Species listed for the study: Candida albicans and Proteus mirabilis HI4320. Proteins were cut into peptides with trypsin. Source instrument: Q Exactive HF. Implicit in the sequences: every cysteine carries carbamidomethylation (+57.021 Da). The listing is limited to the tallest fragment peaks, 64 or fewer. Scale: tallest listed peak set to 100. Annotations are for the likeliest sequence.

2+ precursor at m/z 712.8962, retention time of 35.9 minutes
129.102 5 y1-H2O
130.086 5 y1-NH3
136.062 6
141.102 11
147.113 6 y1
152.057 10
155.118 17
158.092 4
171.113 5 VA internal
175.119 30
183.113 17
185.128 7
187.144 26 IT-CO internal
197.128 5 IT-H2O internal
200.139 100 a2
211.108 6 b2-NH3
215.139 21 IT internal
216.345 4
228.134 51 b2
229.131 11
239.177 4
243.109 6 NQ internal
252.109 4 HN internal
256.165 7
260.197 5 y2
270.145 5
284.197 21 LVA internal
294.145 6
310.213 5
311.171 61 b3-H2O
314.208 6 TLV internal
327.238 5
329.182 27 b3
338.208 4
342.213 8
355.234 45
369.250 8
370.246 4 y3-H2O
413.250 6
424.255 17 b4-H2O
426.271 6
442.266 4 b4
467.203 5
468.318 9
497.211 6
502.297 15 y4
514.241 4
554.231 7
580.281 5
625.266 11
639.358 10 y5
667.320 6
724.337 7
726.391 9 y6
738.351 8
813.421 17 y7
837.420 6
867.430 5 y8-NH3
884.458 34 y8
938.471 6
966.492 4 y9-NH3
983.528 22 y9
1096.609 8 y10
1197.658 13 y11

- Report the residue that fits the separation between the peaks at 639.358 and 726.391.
  The match is serine (S): gap 87.033, residue mass 87.032.

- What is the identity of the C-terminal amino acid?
  It is lysine (K).

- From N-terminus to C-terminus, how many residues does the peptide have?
  Peptide length = 13 residues.

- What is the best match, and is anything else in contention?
  NITLVASSHNQIK
Assignment confidence: 0.99
Other candidates: none close

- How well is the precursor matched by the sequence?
  The expected m/z is 712.8964, making the error -0.3 ppm.